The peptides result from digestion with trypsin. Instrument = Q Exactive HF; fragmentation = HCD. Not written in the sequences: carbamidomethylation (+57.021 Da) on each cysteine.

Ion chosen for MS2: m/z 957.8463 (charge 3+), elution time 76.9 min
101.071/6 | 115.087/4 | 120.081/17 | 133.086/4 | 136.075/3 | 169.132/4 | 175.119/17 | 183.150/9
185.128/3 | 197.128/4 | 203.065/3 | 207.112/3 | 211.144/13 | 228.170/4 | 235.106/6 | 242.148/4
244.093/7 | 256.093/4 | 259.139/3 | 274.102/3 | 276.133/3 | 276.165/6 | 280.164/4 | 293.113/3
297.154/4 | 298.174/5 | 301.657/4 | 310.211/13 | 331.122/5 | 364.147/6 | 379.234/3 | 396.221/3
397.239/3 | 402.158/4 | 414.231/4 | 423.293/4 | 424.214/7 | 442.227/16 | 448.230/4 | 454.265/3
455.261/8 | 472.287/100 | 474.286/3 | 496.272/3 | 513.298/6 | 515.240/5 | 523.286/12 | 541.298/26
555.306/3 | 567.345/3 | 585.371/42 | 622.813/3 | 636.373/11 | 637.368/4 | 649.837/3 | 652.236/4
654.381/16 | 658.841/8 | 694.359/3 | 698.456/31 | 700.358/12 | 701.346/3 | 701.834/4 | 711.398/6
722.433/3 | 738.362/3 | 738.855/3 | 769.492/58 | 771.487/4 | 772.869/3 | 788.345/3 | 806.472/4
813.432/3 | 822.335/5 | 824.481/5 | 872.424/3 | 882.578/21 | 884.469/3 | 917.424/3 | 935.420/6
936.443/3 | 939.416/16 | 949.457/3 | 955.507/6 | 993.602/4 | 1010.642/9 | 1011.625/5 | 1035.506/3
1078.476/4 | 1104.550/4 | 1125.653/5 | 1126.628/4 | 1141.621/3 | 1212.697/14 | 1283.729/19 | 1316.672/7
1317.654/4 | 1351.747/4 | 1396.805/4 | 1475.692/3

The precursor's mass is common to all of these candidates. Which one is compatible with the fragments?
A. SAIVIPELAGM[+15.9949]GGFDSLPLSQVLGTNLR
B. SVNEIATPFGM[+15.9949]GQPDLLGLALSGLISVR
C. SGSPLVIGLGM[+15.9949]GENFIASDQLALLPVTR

Option C.

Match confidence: confident, 99%
Annotation:
472.287: y(4)
769.492: y(7)
585.371: y(5)
698.456: y(6)
541.298: b(6)
882.578: y(8)
1283.729: y(12)
175.119: y(1)
120.081: imm. F
442.227: b(5)
654.381: b(7)
1212.697: y(11)
310.211: PLV internal
211.144: PL internal
523.286: b(6)-H2O
636.373: b(7)-H2O
1010.642: y(9)
183.150: PL-CO internal
455.261: y(4)-NH3
424.214: b(5)-H2O
244.093: EN internal
711.398: b(8)
276.165: y(2)
101.071: imm. Q
1125.653: y(10)
824.481: b(9)
331.122: SDQ internal
298.174: SPL internal
242.148: QL internal
402.158: ASDQ internal
414.231: a(5)
256.093: ASD-H2O internal
423.293: PLVI internal
993.602: y(9)-NH3
280.164: SPL-H2O internal
806.472: b(9)-H2O
1396.805: y(13)
197.128: PV internal
169.132: PV-CO internal
1475.692: b(15)
203.065: SD internal
274.102: ASD internal
259.139: y(2)-NH3
185.128: IA internal